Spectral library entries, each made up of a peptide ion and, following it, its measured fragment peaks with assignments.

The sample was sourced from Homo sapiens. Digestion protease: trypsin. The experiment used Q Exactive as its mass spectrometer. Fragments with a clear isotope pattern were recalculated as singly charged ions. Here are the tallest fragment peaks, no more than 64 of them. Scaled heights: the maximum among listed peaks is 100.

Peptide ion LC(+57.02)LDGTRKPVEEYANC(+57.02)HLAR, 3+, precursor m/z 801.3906
175.119  1 "y(1)",
178.053  1,
246.127  5 "a(2)",
246.153  1 "y(2)",
257.096  3,
274.121  10 "b(2)",
296.197  1,
496.297  1 "y(4)",
756.405  2,
770.375  4 "y(6)",
792.418  2,
792.904  2,
795.720  2 "precursor-NH3+++",
841.409  5 "y(7)",
942.468  1 "y(16)-NH3++",
950.976  12 "y(16)++",
1004.474  4 "y(8)",
1056.529  2 "y(18)-NH3++",
1133.537  1,
1262.579  1,
1601.816  100,
2015.970  15 "y(17)",
2129.056  28 "y(18)",
2288.085  6
Confidence: 90%

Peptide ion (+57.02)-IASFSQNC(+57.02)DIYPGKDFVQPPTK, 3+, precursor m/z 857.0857
198.087  3 "internal-SQ-H2O",
199.070  6,
204.086  5,
204.134  10,
207.113  3 "internal-SF-CO",
214.155  62 "a(2)",
216.098  3 "internal-SQ",
226.081  8,
235.107  6 "internal-SF",
242.150  31 "b(2)",
243.109  7 "internal-QN",
275.080  5 "internal-NC(+57.02)",
277.118  2,
283.176  7 "internal-PGK",
284.158  3,
290.079  5,
295.104  2,
311.171  13 "b(3)-H2O",
314.170  10,
329.181  11 "b(3)",
345.213  11 "y(3)",
367.197  13,
386.112  13,
389.149  2 "internal-C(+57.02)DI",
390.107  7 "internal-NC(+57.02)D",
424.145  9,
424.254  7 "y(4)-H2O",
442.266  100 "y(4)",
458.239  5 "b(4)-H2O",
498.128  7,
515.154  14,
552.314  5 "y(5)-H2O",
553.256  18,
570.322  7 "y(5)",
605.199  5,
611.211  2,
628.236  7,
644.338  7 "internal-PGKDFV",
666.344  9,
772.399  37,
775.310  2,
777.379  5,
794.402  8 "y(14)-NH3++",
816.458  5 "y(7)",
840.364  2,
905.442  2,
923.442  15,
931.484  6 "y(8)",
935.457  8,
1047.508  17 "y(18)++",
1070.514  24,
1122.049  2,
1156.541  2,
1183.596  14,
1200.064  4 "y(21)++",
1213.661  75 "y(11)",
1215.656  6,
1312.638  7,
1376.720  16 "y(12)",
1378.741  2,
1472.664  8,
1490.808  2,
1696.759  34,
2328.096  28 "y(20)"
Confidence: 85%

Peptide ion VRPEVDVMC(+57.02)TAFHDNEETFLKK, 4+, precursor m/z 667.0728
184.108  2,
187.108  2 "internal-VD-CO",
212.104  7,
215.102  2 "internal-VD",
239.095  2,
239.150  12 "b(2)-NH3",
242.186  2 "internal-LK",
249.125  2 "internal-TF",
256.177  6 "b(2)",
262.085  2 "internal-C(+57.02)T",
275.208  10 "y(2)",
281.125  13,
285.134  2 "internal-FH",
292.078  2 "internal-MC(+57.02)",
299.134  2,
325.189  2,
333.122  3 "internal-C(+57.02)TA",
335.172  3,
345.682  2,
348.686  3 "b(6)++",
352.198  2,
353.182  3,
359.029  12,
370.206  2,
380.192  18,
384.225  2,
388.292  3 "y(3)",
398.205  2,
429.089  3,
441.196  3 "internal-PEVD",
482.272  9 "b(4)",
506.241  9,
580.602  2 "y(14)+++",
581.341  5 "b(5)",
589.252  2,
596.358  2,
636.407  2 "y(5)",
696.367  100 "b(6)",
704.231  2,
704.355  7 "y(11)++",
767.449  2,
781.384  2 "y(13)-H2O++",
787.414  20,
788.414  37,
790.394  13 "y(13)++",
795.437  54 "b(7)",
807.881  2,
809.454  2,
853.393  2,
861.888  3 "y(14)-NH3++",
871.396  3,
908.339  2,
926.478  12 "b(8)",
934.485  10,
935.484  23,
935.933  10 "y(15)++",
936.460  10,
1034.557  2,
1121.577  3,
1123.572  8 "y(9)",
1260.617  17 "y(10)",
1478.731  14 "y(12)",
1739.804  35 "y(14)",
1900.846  4 "b(16)"
Confidence: 99%